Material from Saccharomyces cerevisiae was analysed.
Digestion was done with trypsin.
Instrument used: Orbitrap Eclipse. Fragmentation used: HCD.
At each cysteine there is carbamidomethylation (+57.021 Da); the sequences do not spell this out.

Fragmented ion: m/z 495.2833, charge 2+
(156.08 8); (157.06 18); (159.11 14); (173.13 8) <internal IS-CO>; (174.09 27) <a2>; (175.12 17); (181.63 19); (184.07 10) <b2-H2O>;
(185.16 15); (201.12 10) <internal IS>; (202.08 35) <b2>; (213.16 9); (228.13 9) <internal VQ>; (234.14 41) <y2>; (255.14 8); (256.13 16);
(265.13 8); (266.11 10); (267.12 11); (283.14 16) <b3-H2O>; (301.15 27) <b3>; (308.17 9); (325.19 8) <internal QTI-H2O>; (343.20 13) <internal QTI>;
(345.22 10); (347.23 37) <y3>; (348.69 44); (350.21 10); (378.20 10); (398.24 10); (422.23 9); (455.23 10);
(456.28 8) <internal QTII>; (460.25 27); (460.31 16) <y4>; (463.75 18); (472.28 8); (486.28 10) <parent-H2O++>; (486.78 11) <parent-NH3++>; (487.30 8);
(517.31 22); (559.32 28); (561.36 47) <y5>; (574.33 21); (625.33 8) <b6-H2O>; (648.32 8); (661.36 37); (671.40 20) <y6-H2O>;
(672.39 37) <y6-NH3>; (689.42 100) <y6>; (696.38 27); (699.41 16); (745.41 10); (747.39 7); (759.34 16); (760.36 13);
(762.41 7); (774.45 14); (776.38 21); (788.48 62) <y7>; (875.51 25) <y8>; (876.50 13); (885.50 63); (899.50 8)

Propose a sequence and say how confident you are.
1. NSVQTIISK	99%
Another precursor seems to contribute: ESLSSLQAR, 2+, precursor 495.76. Ions: 175.12 -> y1, 487.30 -> y4, 574.33 -> y5, 661.36 -> y6, 774.45 -> y7